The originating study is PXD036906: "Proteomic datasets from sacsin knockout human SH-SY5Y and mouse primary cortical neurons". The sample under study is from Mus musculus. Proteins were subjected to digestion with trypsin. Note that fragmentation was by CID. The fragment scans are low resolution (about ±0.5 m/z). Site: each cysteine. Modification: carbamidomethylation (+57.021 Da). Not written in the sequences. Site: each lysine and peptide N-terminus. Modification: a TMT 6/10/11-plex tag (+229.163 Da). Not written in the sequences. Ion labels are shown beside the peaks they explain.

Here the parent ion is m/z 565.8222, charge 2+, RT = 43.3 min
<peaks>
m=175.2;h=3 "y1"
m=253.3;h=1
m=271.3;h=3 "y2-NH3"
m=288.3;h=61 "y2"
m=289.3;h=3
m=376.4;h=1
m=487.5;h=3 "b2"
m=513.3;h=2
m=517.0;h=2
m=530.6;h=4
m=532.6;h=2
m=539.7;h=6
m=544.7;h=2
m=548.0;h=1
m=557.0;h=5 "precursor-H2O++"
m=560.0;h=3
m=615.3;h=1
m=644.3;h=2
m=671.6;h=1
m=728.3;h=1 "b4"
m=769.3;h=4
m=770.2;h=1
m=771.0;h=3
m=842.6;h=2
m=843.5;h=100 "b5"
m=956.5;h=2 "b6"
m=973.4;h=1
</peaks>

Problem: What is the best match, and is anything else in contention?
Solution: QEQIDIR
Certainty: 0.95

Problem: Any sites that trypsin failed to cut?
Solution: Missed sites: 0.

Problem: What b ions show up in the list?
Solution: b2, b4, b5 and b6.